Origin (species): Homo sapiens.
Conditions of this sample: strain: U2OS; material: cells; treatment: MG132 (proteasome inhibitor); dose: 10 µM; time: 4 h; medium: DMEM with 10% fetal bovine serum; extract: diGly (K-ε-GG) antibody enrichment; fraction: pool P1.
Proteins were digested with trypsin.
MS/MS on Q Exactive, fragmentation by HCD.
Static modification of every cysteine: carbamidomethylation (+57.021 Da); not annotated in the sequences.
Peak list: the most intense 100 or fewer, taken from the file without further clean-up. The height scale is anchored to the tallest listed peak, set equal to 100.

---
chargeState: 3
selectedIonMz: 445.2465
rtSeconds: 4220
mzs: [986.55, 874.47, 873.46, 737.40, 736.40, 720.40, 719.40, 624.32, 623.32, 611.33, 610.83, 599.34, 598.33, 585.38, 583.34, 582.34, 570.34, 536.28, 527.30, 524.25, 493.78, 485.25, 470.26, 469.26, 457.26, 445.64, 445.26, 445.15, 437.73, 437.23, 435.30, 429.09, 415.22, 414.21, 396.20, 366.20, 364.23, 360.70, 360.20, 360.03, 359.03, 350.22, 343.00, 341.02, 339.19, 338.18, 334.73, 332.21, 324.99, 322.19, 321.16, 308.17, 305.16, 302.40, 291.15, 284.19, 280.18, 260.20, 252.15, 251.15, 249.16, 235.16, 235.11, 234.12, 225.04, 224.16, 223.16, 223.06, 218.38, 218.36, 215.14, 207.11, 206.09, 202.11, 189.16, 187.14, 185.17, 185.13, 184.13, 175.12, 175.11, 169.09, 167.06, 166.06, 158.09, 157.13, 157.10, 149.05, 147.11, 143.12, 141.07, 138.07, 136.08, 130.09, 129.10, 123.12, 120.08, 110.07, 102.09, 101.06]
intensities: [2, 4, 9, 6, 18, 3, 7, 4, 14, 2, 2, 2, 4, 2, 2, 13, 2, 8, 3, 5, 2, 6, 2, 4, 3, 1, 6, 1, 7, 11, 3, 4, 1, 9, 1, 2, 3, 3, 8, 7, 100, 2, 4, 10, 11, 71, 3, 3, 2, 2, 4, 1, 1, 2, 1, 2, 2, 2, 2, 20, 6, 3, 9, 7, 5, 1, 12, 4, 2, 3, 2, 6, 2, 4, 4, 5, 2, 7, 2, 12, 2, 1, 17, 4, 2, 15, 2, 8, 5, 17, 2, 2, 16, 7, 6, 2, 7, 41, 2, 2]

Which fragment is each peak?
y1 +R 175.12
y2 +Y 338.18
y4 +AD 524.25
y5 +V 623.32
y6 +L 736.40
y7 +H 873.46
y7^2 437.23
y8 +I 986.55
y8^2 493.78
y10^2 +AY 610.83
b2 +IA 185.13
b5 +YIH 598.33
y1-NH3 158.09
y2-NH3 321.16
a2 157.13
a5 570.34
internal HLV 350.22
internal IHL 364.23
internal YIH 414.21
internal AYIH 485.25
internal YIHL 527.30
imm(H) 110.07
imm(Y) 136.08
y2 13C 339.19
internal YIH 13C 415.22
y7^2 13C 437.73
b5 13C 599.34
y10^2 13C 611.33
y5 13C 624.32
y6 13C 737.40
y7 13C 874.47

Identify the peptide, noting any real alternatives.
IAYIHLVADYR (very high)